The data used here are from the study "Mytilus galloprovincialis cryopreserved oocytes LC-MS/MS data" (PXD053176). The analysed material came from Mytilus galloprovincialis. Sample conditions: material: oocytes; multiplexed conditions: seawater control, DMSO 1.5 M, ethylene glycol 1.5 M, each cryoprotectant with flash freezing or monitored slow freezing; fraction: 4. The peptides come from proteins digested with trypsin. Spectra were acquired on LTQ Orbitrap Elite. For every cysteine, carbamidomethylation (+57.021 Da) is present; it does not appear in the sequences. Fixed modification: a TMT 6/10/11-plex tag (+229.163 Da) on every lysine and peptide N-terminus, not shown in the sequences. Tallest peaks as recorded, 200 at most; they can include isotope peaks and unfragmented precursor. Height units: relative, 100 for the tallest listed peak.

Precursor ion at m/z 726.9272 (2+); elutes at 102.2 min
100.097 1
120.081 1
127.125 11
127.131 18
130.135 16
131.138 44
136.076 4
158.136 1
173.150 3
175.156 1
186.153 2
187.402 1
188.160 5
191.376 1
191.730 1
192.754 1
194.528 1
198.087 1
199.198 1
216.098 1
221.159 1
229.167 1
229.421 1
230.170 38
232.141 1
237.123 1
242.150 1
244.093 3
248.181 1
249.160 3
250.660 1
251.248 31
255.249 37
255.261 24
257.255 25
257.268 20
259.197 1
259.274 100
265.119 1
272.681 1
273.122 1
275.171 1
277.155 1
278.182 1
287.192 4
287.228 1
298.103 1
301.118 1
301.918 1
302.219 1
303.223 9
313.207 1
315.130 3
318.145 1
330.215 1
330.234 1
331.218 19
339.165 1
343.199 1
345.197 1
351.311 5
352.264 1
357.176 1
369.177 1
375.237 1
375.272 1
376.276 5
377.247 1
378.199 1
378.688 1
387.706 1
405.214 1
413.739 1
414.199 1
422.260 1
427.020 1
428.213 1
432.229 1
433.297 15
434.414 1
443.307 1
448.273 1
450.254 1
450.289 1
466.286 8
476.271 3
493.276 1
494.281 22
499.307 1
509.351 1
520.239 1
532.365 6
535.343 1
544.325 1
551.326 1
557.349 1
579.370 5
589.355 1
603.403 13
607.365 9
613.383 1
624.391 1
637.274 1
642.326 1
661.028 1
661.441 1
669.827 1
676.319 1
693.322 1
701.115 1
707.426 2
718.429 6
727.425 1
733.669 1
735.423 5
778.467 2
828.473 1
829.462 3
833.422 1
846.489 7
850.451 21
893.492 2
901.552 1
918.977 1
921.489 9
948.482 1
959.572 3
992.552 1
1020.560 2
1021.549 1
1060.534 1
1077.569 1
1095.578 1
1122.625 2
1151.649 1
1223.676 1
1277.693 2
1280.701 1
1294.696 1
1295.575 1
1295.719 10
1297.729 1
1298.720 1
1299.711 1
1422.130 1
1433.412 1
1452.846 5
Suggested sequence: TYIQDAVGK
Estimated probability: 0.99
Mods: only the fixed ones | Chemical formula: C60[13C]8H111N13[15N]2O19 | Calculated monoisotopic mass: 1451.8390 Da | Backbone bonds with an ion: 8 of 8 | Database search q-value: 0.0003 | Taxon: Mytilus galloprovincialis | Measured neutral mass: 1451.840 Da | Order not shown by the fragments: none
Peak assignments: 127.125 [reporter ion], 127.131 [reporter ion], 130.135 [reporter ion], 131.138 [reporter ion], 136.076 [imm Y], 230.170 [whole tag], 303.223 [a1], 315.130 [int QDA], 331.218 [b1], 357.176 [int IQD], 376.276 [y1], 405.214 [int YIQ], 414.199 [int QDAV], 428.213 [int IQDA], 433.297 [y2], 466.286 [a2], 476.271 [b2-H2O], 494.281 [b2], 520.239 [int YIQD], 532.365 [y3], 579.370 [a3], 589.355 [b3-H2O], 603.403 [y4], 607.365 [b3], 707.426 [a4], 718.429 [y5], 735.423 [b4], 828.473 [y6-H2O], 829.462 [y6-NH3], 833.422 [b5-NH3], 846.489 [y6], 850.451 [b5], 893.492 [a6], 921.489 [b6], 959.572 [y7], 1020.560 [b7], 1077.569 [b8], 1452.846 [precursor]